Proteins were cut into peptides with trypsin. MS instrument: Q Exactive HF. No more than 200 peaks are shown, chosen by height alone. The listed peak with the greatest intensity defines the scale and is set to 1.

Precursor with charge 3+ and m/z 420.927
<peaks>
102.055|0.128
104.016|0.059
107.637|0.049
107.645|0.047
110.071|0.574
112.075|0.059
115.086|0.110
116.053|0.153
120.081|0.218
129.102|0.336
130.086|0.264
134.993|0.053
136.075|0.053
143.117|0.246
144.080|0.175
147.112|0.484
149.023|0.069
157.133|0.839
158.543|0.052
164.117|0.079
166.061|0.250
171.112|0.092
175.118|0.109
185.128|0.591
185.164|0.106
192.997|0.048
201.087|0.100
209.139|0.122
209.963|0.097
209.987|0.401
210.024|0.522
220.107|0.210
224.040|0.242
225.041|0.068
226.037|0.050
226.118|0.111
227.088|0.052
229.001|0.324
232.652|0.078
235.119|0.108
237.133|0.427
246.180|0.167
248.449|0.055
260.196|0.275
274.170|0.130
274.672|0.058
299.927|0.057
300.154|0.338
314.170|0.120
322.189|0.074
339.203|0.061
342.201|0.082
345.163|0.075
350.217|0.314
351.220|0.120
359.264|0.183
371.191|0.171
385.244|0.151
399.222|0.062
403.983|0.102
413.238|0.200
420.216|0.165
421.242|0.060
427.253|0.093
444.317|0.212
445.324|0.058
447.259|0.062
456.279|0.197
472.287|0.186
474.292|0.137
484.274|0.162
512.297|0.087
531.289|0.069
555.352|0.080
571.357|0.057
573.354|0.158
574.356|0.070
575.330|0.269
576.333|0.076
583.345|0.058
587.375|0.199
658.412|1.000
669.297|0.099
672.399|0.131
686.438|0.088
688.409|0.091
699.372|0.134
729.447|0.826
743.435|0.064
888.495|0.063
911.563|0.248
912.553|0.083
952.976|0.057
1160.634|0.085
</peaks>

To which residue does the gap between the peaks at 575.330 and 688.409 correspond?
Gap 113.079: leucine or isoleucine (L/I), residue mass 113.084.

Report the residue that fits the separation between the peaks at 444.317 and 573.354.
A gap of 129.037 fits glutamate (E), residue mass 129.043.

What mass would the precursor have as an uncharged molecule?
1259.759 Da, the result of (m/z minus 1.00728) times 3.

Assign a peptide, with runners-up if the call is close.
LVHPQLEALLK (99%)

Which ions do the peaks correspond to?
y(1) (147.112), y(2) (260.196), y(4) (444.317), y(5) (573.354), y(6) (686.438), y(8) (911.563), y(8)²⁺ (456.279), b(3) (350.217), b(5) (575.330), b(6) (688.409), b(8) (888.495), y(1)-H2O (129.102), y(1)-NH3 (130.086), y(5)-H2O (555.352), a(2) (185.164), LEA internal (314.170), PQL internal (339.203), QLE internal (371.191), LEAL internal (427.253), immonium E (102.055), immonium H (110.071), b(3)+i (351.220), y(4)+i (445.324), y(5)+i (574.356), b(5)+i (576.333)